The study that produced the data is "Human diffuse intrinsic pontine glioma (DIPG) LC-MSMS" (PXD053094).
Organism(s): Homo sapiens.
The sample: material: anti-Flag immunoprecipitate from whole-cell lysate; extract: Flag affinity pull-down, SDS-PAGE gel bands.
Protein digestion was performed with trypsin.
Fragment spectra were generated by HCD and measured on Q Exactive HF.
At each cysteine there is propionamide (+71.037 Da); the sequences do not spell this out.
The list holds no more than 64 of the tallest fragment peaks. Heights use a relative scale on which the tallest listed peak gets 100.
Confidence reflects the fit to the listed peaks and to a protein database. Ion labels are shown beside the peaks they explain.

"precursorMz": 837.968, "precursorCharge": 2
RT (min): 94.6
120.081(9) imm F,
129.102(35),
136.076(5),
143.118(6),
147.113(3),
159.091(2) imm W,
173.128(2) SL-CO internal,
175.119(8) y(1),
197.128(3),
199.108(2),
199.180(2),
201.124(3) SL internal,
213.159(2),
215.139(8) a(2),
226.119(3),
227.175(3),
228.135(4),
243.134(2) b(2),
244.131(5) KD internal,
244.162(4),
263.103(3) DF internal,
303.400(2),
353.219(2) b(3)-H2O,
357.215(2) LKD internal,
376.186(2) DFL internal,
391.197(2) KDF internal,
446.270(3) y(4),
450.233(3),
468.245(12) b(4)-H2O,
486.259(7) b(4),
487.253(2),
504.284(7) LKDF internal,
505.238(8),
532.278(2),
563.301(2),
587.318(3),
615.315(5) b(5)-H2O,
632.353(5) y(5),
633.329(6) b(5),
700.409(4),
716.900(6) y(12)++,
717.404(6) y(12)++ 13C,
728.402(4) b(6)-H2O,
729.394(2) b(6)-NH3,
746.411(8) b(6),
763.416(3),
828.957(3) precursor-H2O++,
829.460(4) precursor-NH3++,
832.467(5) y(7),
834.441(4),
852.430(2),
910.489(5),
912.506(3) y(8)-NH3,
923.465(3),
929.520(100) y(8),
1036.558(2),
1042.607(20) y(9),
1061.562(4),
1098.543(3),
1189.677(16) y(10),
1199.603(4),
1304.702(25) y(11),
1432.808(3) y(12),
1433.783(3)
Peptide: ELKDFLPSLWASIR 99%
Backbone bonds with an ion: 9 of 13; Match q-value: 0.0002; Protein's organism: Homo sapiens; Measured neutral mass: 1673.921 Da; Order not fixed by the main ion series: E1-L2, S8-L9, A11-I13